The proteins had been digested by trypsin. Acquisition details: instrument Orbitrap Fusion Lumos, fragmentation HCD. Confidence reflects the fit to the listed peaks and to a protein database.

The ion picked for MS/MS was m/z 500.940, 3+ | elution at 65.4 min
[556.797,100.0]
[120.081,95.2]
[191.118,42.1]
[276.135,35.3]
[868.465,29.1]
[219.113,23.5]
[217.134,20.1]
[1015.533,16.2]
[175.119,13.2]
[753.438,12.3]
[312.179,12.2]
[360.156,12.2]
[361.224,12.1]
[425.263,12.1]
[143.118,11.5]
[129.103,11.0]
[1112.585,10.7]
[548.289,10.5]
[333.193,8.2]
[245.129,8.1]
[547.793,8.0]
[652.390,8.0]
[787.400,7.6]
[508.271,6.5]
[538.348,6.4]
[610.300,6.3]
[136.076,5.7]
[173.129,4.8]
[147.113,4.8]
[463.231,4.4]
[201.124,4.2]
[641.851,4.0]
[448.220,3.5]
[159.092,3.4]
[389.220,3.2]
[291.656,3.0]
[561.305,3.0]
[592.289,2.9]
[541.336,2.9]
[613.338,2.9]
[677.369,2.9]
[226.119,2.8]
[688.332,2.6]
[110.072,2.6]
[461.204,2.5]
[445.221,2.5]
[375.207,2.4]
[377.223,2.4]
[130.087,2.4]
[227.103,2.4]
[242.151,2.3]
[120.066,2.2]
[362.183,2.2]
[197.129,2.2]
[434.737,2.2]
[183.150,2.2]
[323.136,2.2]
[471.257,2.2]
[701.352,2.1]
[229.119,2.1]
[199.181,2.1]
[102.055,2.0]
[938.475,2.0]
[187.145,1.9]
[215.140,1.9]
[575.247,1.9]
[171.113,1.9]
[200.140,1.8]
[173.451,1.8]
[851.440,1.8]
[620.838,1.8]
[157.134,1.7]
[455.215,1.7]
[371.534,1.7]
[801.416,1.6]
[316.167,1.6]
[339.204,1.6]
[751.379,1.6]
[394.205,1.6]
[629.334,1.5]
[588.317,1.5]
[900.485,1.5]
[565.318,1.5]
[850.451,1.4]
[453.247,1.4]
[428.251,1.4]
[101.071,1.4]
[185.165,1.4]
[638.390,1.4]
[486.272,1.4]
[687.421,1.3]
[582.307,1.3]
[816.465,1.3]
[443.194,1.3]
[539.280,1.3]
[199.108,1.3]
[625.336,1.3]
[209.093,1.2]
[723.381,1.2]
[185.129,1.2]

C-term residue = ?
Arginine, i.e. R.

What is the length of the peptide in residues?
Number of residues: 13.

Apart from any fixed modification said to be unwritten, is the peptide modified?
No, none to report.

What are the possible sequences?
FAGLPFDTNLLHR, probability 0.90

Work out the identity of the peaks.
110.072 Imm-H; 120.081 Imm-F; 143.118 internal GL-CO; 171.113 internal GL; 175.119 y1; 191.118 a2; 217.134 internal PF-CO; 219.113 b2; 242.151 internal AGL; 245.129 internal PF; 276.135 b3; 312.179 y2; 339.204 internal AGLP; 360.156 internal PFD; 361.224 a4; 377.223 y6^2+; 389.220 b4; 425.263 y3; 434.737 y7^2+; 461.204 internal PFDT; 486.272 b5; 508.271 y8^2+; 538.348 y4; 547.793 y9-H2O^2+; 548.289 y9-NH3^2+; 556.797 y9^2+; 575.247 internal PFDTN; 613.338 y10^2+; 641.851 y11^2+; 652.390 y5; 677.369 y12^2+; 688.332 internal PFDTNL; 753.438 y6; 850.451 y7-H2O; 851.440 y7-NH3; 868.465 y7; 1015.533 y8; 1112.585 y9

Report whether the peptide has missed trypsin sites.
No missed cleavages.